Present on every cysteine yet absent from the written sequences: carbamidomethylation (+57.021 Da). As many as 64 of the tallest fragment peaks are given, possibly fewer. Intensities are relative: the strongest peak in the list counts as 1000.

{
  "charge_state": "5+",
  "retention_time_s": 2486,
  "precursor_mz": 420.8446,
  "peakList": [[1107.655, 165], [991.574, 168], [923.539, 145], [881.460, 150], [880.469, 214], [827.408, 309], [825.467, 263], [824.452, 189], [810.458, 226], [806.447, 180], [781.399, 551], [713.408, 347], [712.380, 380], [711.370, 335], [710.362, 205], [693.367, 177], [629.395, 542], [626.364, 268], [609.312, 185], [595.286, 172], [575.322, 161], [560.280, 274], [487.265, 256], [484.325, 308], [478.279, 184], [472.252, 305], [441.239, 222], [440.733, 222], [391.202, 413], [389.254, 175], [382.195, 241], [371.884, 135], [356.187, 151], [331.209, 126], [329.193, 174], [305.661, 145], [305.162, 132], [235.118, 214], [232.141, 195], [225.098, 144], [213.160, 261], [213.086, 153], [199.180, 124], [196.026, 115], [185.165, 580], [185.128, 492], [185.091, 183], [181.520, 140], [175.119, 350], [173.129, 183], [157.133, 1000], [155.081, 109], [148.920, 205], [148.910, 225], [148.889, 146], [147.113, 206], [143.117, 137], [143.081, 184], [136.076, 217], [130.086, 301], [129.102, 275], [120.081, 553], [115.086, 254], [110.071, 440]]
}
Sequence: ALLSTRPAPTVLVATHHSTK (confidence 90%)
Modified residues: none | Monoisotopic mass: 2099.1851 Da | Cleavages seen: 8 of 19 | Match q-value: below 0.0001 | Protein: Uncharacterized protein (TGME49_313270, S8G2W7) | Organism: Toxoplasma gondii | Neutral mass: 2099.187 Da | Order not shown by the fragments: A1-L2, L3-V11, H17-T19
Assignments: 157.133 [a2]; 781.399 [y7]; 185.128 [b2]; 110.071 [imm(H)]; 391.202 [y7^2]; 472.252 [y4]; 130.086 [y1-NH3]; 129.102 [y1-H2O]; 382.195 [y7-H2O^2]; 441.239 [y8^2 iso1]; 440.733 [y8^2]; 880.469 [y8]; 147.113 [y1]; 710.362 [y6]; 609.312 [y5]; 991.574 [b10-NH3]; 1107.655 [b11]; 305.162 [y5^2]

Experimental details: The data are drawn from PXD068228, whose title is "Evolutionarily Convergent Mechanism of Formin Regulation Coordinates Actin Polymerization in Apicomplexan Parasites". Sample organism: Toxoplasma gondii ME49. Sample conditions: strain: ME49; extract: in-gel tryptic digest. Digestion was done with trypsin. The instrument in this experiment was Orbitrap Eclipse.